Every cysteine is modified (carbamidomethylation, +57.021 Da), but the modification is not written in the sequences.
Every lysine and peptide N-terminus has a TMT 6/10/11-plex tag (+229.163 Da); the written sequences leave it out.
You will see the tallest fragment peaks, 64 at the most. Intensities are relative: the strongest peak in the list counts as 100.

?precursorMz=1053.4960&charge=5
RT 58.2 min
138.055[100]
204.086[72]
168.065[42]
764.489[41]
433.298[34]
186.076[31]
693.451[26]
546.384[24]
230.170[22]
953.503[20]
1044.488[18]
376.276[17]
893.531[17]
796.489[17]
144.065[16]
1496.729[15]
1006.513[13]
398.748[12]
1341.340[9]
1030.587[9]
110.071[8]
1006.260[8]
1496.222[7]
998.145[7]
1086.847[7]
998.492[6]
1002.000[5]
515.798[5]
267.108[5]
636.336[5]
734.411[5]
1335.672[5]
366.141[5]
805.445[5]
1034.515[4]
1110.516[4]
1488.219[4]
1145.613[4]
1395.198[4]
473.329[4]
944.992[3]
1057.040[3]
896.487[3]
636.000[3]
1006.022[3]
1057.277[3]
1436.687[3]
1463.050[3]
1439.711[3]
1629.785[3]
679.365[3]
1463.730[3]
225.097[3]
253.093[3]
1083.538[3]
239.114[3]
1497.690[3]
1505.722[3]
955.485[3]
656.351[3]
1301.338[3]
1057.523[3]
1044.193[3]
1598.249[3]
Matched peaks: no assignments
Likeliest peptide: no peptide assigned
Measured neutral mass: 5262.444 Da

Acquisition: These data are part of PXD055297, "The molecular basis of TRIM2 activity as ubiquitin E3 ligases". Organisms in this study: Homo sapiens and Mus musculus. The sample: method: TMT isobaric labelling, high pH reversed-phase fractionation, nanoLC-MS/MS DDA; fraction: fraction 10. The protein sample was treated with trypsin for digestion. Fragmentation method: HCD.